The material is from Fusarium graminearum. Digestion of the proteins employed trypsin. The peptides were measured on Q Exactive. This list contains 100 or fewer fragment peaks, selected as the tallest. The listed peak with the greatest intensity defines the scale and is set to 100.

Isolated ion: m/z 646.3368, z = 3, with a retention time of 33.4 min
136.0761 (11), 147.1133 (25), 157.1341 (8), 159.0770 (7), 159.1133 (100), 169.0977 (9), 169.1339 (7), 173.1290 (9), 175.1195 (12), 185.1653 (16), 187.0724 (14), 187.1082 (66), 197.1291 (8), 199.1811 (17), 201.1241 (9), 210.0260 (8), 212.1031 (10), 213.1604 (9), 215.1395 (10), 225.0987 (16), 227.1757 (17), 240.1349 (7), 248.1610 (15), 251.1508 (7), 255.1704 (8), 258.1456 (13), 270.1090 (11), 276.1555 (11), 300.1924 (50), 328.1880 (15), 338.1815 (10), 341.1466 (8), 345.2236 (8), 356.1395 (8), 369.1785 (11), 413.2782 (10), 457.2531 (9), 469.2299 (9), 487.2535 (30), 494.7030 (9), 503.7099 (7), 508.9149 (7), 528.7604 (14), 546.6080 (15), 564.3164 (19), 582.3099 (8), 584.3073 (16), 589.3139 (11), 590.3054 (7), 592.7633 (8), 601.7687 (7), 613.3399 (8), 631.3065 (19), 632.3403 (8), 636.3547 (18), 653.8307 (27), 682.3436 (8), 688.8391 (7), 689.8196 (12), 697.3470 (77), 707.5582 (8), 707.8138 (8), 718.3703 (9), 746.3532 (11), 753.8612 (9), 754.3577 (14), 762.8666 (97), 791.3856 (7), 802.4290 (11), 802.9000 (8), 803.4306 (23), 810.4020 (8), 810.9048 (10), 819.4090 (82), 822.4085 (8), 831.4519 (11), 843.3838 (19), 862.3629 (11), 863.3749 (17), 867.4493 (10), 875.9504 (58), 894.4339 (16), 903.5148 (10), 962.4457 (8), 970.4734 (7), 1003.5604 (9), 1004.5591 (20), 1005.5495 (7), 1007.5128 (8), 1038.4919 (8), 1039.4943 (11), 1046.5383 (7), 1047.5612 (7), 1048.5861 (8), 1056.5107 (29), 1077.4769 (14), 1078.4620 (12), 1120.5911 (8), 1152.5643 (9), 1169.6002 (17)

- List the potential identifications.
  {"SVILMSHLGRPN(deam)GSPNEK": "very strong, 98%"}

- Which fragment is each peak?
  147.1133 [y1+] | 159.1133 [a2+] | 169.0977 [b2-H2O+] | 185.1653 [int. VI-CO] | 187.1082 [b2+] | 199.1811 [int. IL-CO] | 212.1031 [int. PN] | 213.1604 [int. VI] | 225.0987 [int. SH] | 227.1757 [int. IL] | 251.1508 [int. HL] | 258.1456 [y2-H2O+] | 270.1090 [int. PN(deam)G] | 276.1555 [y2+] | 300.1924 [b3+] | 338.1815 [int. SHL] | 341.1466 [int. PNE] | 356.1395 [int. MSH] | 413.2782 [b4+] | 487.2535 [y4+] | 528.7604 [y10++] | 546.6080 [y15+++] | 584.3073 [y16+++] | 613.3399 [b6-H2O+] | 631.3065 [y6+] | 653.8307 [y12++] | 688.8391 [y13-NH3++] | 697.3470 [y13++] | 753.8612 [y14-H2O++] | 754.3577 [y14-NH3++] | 762.8666 [y14++] | 810.4020 [y15-H2O++] | 810.9048 [y15-H2O++ 13C] | 819.4090 [y15++] | 843.3838 [y8+] | 875.9504 [y16++] | 1038.4919 [y10-H2O+] | 1056.5107 [y10+] | 1152.5643 [y11-NH3+] | 1169.6002 [y11+]